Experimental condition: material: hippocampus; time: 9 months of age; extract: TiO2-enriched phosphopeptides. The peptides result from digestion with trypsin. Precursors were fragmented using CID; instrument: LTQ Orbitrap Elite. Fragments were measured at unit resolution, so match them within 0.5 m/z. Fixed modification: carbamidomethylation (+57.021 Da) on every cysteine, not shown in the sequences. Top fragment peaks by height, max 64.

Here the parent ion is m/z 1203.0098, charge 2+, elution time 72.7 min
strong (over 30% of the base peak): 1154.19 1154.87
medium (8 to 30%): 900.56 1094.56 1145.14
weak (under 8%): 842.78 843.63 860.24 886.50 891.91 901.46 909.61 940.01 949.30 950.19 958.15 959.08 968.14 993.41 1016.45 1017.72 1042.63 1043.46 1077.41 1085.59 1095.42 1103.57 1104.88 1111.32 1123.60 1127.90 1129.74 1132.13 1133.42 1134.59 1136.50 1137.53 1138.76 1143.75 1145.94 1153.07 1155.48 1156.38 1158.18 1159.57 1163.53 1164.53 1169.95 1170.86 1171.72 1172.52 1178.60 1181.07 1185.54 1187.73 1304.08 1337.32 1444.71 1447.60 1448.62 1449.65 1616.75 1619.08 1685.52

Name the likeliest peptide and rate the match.
SWVYSPLHYSARPAS(ph)DGESDT
Confidence: probable

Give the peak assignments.
y_17-H3PO4++ = 886.50, b_16-H3PO4++ = 900.56, y_9 = 958.15, y_9 iso1 = 959.08, y_18-H3PO4++ = 968.14, b_18-H3PO4++ = 993.41, b_20-H3PO4++ = 1094.56, p-H3PO4++ = 1154.19, y_11 = 1185.54, b_12 = 1447.60, b_12 iso1 = 1448.62

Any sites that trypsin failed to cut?
No missed cleavages.